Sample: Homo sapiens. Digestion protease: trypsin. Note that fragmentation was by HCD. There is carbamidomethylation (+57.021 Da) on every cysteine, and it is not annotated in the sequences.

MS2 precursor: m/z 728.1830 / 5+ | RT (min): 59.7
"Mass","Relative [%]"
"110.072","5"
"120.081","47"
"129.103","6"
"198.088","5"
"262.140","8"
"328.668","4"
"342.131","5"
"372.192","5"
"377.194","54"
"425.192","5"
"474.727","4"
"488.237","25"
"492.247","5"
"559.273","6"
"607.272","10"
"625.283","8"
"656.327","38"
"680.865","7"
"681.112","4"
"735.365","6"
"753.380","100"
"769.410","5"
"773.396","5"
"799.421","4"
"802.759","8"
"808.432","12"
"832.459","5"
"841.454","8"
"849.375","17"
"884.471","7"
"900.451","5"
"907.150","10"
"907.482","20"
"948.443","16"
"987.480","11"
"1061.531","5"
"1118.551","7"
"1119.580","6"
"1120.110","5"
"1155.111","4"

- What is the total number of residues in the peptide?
  Residues: 32.

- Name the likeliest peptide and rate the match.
  YGREDLDVLGLTFRKDLFVANVQSFPPAPEDK
How sure: almost certain, 99%
Close rivals: none close

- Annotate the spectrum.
  753.380 y(7); 377.194 b(3); 120.081 F immonium; 656.327 y(6); 488.237 y(4); 849.375 b(7); 948.443 b(8); 808.432 b(21)^3; 987.480 y(9); 607.272 internal-PPAPED; 841.454 b(22)^3; 262.140 y(2); 802.759 y(21)^3; 1118.551 b(10); 735.365 y(7)-18; 129.103 y(1)-18; 559.273 y(5); 425.192 b(7)^2; 492.247 internal-PPAPE; 900.451 y(8); 1061.531 b(9); 342.131 internal-PED; 474.727 b(8)^2; 328.668 y(6)^2; 1155.111 b(20)^2

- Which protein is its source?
  Beta-arrestin-1 (ARRB1, P49407), residues 63 to 94.

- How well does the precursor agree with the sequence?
  The m/z calculates to 728.1798, so the error is +4.5 ppm.

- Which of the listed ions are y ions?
  y2, y4, y5, y6, y7, y8, y9 and y21.

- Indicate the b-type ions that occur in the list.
  b3, b7, b8, b9, b10, b20, b21 and b22.